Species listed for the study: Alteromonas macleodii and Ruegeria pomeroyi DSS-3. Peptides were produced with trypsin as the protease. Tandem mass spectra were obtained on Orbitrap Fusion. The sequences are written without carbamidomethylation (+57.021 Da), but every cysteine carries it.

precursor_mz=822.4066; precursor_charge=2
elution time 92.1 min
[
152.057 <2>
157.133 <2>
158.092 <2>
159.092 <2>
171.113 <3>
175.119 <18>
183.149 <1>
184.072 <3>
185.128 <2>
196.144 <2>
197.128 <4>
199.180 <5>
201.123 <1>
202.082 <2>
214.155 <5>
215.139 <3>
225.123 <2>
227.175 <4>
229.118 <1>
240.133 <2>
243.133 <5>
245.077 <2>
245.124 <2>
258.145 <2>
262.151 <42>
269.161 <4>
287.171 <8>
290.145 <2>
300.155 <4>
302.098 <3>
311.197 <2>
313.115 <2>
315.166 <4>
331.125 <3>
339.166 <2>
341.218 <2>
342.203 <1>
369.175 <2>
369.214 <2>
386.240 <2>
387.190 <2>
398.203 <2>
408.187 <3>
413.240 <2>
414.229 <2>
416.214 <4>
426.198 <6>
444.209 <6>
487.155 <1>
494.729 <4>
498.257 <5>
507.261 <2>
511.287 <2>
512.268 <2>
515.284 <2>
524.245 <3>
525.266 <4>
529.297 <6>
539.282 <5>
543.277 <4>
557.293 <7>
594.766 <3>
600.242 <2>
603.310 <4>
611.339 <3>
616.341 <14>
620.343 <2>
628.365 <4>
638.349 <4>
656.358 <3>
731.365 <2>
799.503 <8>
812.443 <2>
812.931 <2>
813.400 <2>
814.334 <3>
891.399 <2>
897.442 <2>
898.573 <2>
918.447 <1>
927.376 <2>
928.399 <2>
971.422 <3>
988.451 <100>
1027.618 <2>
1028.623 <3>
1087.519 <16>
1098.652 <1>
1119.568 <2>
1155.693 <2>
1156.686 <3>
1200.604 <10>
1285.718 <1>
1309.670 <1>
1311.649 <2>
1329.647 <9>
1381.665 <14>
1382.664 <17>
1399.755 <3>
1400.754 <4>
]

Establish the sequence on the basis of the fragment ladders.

Precursor: m/z 822.4066; charge: 2+; neutral mass: 1642.799 Da.

The y ladder begins at 19.018 (water plus a proton) and is read from the C-terminus:
y1 175.119: +156.101 = R
y2 290.145: +115.026 = D
y? 616.341: +326.196 = a gap, not read here
y? 731.365: +115.024 = D
y? 891.399: +160.034 = C(+57.02)
y? 988.451: +97.052 = P
y? 1087.519: +99.068 = V
y? 1200.604: +113.085 = L/I
y? 1329.647: +129.043 = E
MH+ exceeds the last y ion by 314.16, corresponding to a gap (could be K + W, in either order)

b ions: N-terminus first, starting mass one proton (1.007):
b? 202.082: +201.075 = a gap (could be N + S, in either order)
b? 315.166: +113.084 = L/I
b? 444.209: +129.043 = E
b? 557.293: +113.084 = L/I
b? 656.358: +99.065 = V

Together the steps give [gap 201.075]LELVPCD[gap 326.196]DR, with each open stretch written as its mass. Mass does not tell L from I, so L stands for either.

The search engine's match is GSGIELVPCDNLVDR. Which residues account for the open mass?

The gap of 201.075 is GSG, calculated 201.075.
The gap of 326.196 is NLV, calculated 326.195.
Whole peptide: calculated 1642.798 Da, measured 1642.799.

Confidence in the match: 99%
Peak assignments: 175.119 [y1], 290.145 [y2], 616.341 [y5], 731.365 [y6], 891.399 [y7], 988.451 [y8], 494.729 [y8²⁺], 1087.519 [y9], 1200.604 [y10], 1329.647 [y11], 202.082 [b3], 315.166 [b4], 444.209 [b5], 557.293 [b6], 656.358 [b7], 158.092 [y1-NH3], 971.422 [y8-NH3], 184.072 [b3-H2O], 426.198 [b5-H2O], 539.282 [b6-H2O], 638.349 [b7-H2O], 287.171 [a4], 416.214 [a5], 529.297 [a6], 628.365 [a7], 813.400 [prec-H2O²⁺], 171.113 [internal GI], 197.128 [internal VP], 215.139 [internal IE-CO], 225.123 [internal IE-H2O], 240.133 [internal SGI-H2O], 243.133 [internal IE], 258.145 [internal SGI], 300.155 [internal GIE], 342.203 [internal ELV], 387.190 [internal SGIE], 413.240 [internal GIEL], 600.242 [internal PCDNL]
Likely interfering peptide: QIDEGAEVPLITTVR/2 at m/z 820.95, with 799.503 [y7], 898.573 [y8], 1027.618 [y9], 1098.652 [y10]